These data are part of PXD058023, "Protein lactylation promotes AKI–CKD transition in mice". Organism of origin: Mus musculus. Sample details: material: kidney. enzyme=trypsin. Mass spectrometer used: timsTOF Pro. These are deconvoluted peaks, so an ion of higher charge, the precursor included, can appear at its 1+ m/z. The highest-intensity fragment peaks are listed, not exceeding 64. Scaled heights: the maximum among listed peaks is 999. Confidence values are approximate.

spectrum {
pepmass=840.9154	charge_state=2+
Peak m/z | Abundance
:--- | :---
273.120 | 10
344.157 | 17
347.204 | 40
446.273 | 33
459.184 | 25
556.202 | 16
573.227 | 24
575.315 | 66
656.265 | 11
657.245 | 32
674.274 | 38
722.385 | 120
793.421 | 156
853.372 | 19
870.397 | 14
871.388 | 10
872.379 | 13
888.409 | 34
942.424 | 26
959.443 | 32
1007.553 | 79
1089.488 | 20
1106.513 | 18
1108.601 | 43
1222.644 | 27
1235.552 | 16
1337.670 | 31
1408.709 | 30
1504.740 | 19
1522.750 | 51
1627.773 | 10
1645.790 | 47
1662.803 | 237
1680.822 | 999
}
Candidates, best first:
1. GTNADNTK[hydroxyisobutyryl]AFEVTAR, fairly high, 90%
Elemental formula: C70H113N21O27 | Calculated monoisotopic mass: 1679.8115 Da | Precursor error: +2.8 ppm | Protein match: Villin-1 (Vil1, Q62468) | Species: Mus musculus | Measured neutral mass: 1679.816 Da
Peak identities:
347.204 → y3
446.273 → y4
575.315 → y5
722.385 → y6
793.421 → y7
1007.553 → y8
1108.601 → y9
1222.644 → y10
1337.670 → y11
1408.709 → y12
1522.750 → y13
273.120 → b3
344.157 → b4
459.184 → b5
573.227 → b6
674.274 → b7
888.409 → b8
959.443 → b9
1106.513 → b10
1235.552 → b11
1504.740 → y13-H2O
556.202 → b6-NH3
656.265 → b7-H2O
657.245 → b7-NH3
870.397 → b8-H2O
871.388 → b8-NH3
942.424 → b9-NH3
1089.488 → b10-NH3
1680.822 → parent